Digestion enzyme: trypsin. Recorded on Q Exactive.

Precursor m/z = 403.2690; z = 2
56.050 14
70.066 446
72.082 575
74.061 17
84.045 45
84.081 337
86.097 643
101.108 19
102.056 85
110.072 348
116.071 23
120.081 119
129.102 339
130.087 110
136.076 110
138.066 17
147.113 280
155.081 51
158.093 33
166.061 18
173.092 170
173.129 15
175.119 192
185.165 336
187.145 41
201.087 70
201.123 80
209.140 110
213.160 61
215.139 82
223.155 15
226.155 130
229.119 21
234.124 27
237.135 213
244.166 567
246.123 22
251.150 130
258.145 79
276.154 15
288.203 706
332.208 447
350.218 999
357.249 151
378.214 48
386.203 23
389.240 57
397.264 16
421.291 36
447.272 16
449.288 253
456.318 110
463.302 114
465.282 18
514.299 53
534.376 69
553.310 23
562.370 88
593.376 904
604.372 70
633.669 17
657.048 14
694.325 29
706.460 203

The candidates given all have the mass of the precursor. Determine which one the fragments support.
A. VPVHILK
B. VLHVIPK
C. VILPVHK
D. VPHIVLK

B, sequence VLHVIPK. Matched b and y ions stand at 2 for A, 10 for B, 4 for C and 3 for D.

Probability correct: 99%
Marked peaks:
- imm. P, 70.066
- imm. V, 72.082
- imm. K-NH3, 84.081
- imm. L/I, 86.097
- imm. K, 101.108
- imm. H, 110.072
- y1-H2O, 129.102
- y1-NH3, 130.087
- y1, 147.113
- a2, 185.165
- int. HV-CO, 209.140
- b2, 213.160
- int. LH-CO, 223.155
- y2-H2O, 226.155
- int. HV, 237.135
- y2, 244.166
- int. LH, 251.150
- b3-H2O, 332.208
- b3, 350.218
- y3, 357.249
- a4, 421.291
- int. HVIP, 447.272
- b4, 449.288
- y4, 456.318
- int. LHVI, 463.302
- a5, 534.376
- b5, 562.370
- y5, 593.376
- y6, 706.460